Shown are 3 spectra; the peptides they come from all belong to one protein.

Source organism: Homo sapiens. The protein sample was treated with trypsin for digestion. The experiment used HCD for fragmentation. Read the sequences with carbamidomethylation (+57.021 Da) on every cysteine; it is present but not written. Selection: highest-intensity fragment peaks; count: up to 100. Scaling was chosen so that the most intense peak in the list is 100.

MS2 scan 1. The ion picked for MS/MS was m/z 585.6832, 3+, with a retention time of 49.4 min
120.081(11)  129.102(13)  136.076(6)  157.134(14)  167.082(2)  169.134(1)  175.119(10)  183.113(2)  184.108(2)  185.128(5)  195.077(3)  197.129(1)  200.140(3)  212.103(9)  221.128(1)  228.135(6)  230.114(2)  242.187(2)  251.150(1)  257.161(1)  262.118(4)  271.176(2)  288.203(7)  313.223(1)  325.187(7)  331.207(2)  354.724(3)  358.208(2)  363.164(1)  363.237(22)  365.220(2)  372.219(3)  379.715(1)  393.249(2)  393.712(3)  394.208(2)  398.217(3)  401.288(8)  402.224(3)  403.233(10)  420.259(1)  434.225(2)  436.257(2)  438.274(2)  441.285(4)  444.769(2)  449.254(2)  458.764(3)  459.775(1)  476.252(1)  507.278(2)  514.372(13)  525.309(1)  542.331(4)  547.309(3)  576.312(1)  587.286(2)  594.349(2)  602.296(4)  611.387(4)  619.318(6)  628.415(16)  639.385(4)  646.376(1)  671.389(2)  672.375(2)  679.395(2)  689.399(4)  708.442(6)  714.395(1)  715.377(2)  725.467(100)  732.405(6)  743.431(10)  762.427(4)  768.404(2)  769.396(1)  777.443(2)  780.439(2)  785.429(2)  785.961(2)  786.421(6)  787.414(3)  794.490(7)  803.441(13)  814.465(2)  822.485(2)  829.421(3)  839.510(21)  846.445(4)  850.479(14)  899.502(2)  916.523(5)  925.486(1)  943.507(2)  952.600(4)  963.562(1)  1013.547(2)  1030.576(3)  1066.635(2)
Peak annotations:
* 120.081 = imm(F)
* 157.134 = a2
* 175.119 = y1
* 184.108 = int(NP-CO)
* 185.128 = b2
* 200.140 = int(NL-CO)
* 212.103 = int(NP)
* 228.135 = int(NL)
* 230.114 = int(QT)
* 242.187 = int(LK)
* 257.161 = int(KQ)
* 262.118 = int(FN)
* 271.176 = y2-NH3
* 288.203 = y2
* 313.223 = b3
* 325.187 = int(LNP)
* 354.724 = y6-NH3 2+
* 358.208 = int(KQT)
* 363.164 = int(TFN)
* 363.237 = y6 2+
* 393.712 = b7-NH3 2+
* 401.288 = y3
* 402.224 = b7 2+
* 420.259 = y7 2+
* 438.274 = int(PNLI)
* 441.285 = b4
* 458.764 = b8 2+
* 476.252 = int(TFNL)
* 507.278 = b9-NH3 2+
* 514.372 = y4
* 542.331 = b5
* 611.387 = y5-NH3
* 628.415 = y5
* 671.389 = b6-H2O
* 672.375 = b6-NH3
* 689.399 = b6
* 708.442 = y6-NH3
* 725.467 = y6
* 777.443 = y13-NH3 2+
* 785.429 = b7-H2O
* 785.961 = y13 2+
* 786.421 = b7-NH3
* 803.441 = b7
* 822.485 = y7-NH3
* 839.510 = y7
* 899.502 = b8-NH3
* 916.523 = b8
* 952.600 = y8
* 1013.547 = b9-NH3
* 1030.576 = b9
* 1066.635 = y9
Peptide call: ALKQTFNLNPNLILR
Estimated confidence: 99%

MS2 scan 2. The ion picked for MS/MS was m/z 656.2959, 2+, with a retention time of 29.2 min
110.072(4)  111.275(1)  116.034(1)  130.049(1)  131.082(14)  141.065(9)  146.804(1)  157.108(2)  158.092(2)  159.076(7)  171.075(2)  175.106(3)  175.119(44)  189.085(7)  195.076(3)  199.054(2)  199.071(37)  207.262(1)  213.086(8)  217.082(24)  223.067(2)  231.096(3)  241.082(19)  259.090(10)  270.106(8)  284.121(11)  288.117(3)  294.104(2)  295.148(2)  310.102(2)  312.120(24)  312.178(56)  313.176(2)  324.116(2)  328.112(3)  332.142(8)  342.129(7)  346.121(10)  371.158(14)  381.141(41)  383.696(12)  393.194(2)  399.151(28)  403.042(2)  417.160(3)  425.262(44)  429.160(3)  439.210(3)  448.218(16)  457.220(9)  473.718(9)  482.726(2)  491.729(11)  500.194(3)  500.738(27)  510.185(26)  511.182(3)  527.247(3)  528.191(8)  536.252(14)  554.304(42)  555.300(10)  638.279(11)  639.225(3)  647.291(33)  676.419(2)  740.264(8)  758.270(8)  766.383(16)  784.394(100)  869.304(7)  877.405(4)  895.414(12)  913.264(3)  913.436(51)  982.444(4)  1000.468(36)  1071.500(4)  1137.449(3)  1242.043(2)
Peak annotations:
* 110.072 = imm(H)
* 131.082 = int(AS-CO)
* 141.065 = int(AS-H2O)
* 157.108 = y1-H2O
* 158.092 = y1-NH3
* 159.076 = int(AS)
* 175.119 = y1
* 189.085 = int(SE-CO)
* 199.071 = int(SE-H2O)
* 213.086 = a2
* 217.082 = int(SE)
* 223.067 = b2-H2O
* 231.096 = int(ET)
* 241.082 = b2
* 259.090 = int(EE)
* 270.106 = int(EAS-H2O)
* 284.121 = a3
* 288.117 = int(EAS)
* 294.104 = b3-H2O
* 295.148 = y2-NH3
* 312.120 = b3
* 312.178 = y2
* 328.112 = int(SEE-H2O)
* 346.121 = int(SEE)
* 371.158 = a4
* 381.141 = b4-H2O
* 383.696 = y6-H2O 2+
* 399.151 = b4
* 417.160 = int(EASE)
* 425.262 = y3
* 448.218 = y7-H2O 2+
* 457.220 = y7 2+
* 491.729 = y8-H2O 2+
* 500.738 = y8 2+
* 510.185 = b5-H2O
* 527.247 = y9-H2O 2+
* 528.191 = b5
* 536.252 = y9 2+
* 554.304 = y4
* 639.225 = b6-H2O
* 647.291 = precursor-H2O 2+
* 740.264 = b7-H2O
* 766.383 = y6-H2O
* 784.394 = y6
* 869.304 = b8-H2O
* 913.436 = y7
* 1000.468 = y8
* 1071.500 = y9
Peptide call: [Gln->pyro-Glu]-QEASEETELHR
Estimated confidence: 99%

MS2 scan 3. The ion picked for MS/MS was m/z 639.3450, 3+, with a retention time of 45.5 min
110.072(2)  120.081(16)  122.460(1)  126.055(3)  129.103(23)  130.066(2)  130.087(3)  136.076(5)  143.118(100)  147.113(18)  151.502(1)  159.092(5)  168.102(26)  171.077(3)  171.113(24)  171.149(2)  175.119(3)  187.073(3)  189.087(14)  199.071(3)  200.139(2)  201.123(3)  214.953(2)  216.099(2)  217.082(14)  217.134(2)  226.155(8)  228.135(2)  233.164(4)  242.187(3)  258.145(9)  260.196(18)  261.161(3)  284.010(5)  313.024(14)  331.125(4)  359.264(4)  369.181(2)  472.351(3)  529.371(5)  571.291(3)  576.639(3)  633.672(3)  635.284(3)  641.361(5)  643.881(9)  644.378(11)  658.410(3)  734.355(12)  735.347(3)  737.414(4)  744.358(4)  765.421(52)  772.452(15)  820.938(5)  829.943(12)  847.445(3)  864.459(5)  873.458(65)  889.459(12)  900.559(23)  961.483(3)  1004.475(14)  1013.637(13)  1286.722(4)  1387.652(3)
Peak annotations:
* 129.103 = y1-H2O
* 130.087 = y1-NH3
* 143.118 = a2
* 147.113 = y1
* 159.092 = imm(W)
* 171.113 = b2
* 187.073 = int(Q[Deamidated]G)
* 189.087 = int(SQ[Deamidated]-CO)
* 199.071 = int(SQ[Deamidated]-H2O)
* 201.123 = int(IS)
* 217.082 = int(SQ[Deamidated])
* 242.187 = y2-H2O
* 258.145 = b3
* 260.196 = y2
* 331.125 = int(SQ[Deamidated]GG)
* 359.264 = y3
* 369.181 = b4-H2O
* 472.351 = y4
* 529.371 = y5
* 633.672 = precursor-NH3 3+
* 643.881 = y11 2+
* 644.378 = y11 2+ 13C
* 658.410 = y6
* 765.421 = y14 2+
* 772.452 = y7
* 820.938 = y15-H2O 2+
* 829.943 = y15 2+
* 864.459 = y16-H2O 2+
* 873.458 = y16 2+
* 900.559 = y8
* 1013.637 = y9
* 1387.652 = b13
Peptide call: GISQ[Deamidated]GGESWIKNEGLVIK
Estimated confidence: 99%

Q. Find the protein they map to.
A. Zinc finger protein 621 (ZNF621, Q6ZSS3).

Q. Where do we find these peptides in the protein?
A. GISQGGESWIKNEGLVIK (83-100), QEASEETELHR (101-111), ALKQTFNLNPNLILR (131-145).

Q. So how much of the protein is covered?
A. Of 439 residues, they cover 44 (10%).